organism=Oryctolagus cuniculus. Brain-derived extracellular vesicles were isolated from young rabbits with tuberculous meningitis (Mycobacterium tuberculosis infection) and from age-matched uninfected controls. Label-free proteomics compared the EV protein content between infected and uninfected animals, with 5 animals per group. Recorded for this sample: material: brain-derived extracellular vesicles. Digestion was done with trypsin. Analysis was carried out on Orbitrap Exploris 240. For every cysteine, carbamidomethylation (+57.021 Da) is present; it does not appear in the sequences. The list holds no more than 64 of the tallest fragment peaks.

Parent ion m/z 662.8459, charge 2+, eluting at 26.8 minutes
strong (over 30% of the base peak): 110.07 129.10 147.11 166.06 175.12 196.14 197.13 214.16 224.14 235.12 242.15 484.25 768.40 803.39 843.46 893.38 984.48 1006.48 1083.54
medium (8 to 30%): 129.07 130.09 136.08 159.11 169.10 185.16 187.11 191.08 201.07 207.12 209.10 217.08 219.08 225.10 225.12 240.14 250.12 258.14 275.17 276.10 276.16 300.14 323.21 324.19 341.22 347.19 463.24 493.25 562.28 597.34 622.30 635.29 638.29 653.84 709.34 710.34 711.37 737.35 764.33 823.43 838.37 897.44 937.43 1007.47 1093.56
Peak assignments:
Imm-H	110.07
a2	214.16
y9	984.48
y4	484.25
y10	1083.54
y1-H2O	129.10
b2	242.15
y7	768.40
b2-H2O	224.14
y1	147.11
y3	347.19
y2-H2O	258.14
b3	341.22
y8	897.44
precursor-H2O++	653.84
y1-NH3	130.09
b7-H2O	710.34
int. HA	209.10
b8-H2O	823.43
b3-NH3	324.19
b3-H2O	323.21
b2-NH3	225.12
int. SE	217.08
int. VS-CO	159.11
y2	276.16
int. VS-H2O	169.10
y5	597.34
int. VS	187.11
Candidate sequences: {"QLVSEGNIHAEK": "99%"}
Mods: none; Molecular formula: C56H93N17O20; Explained intensity: 53%; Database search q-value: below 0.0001; Source protein: Spectrin beta chain (SPTBN2, G1T7I5); Protein positions: 1271-1282; Measured neutral mass: 1323.677 Da
Probably co-isolated: MSVIEEGDCKR (2+), giving y1 175.12, b2 219.08, y3 463.24, y5 635.29, y6 764.33, y7 893.38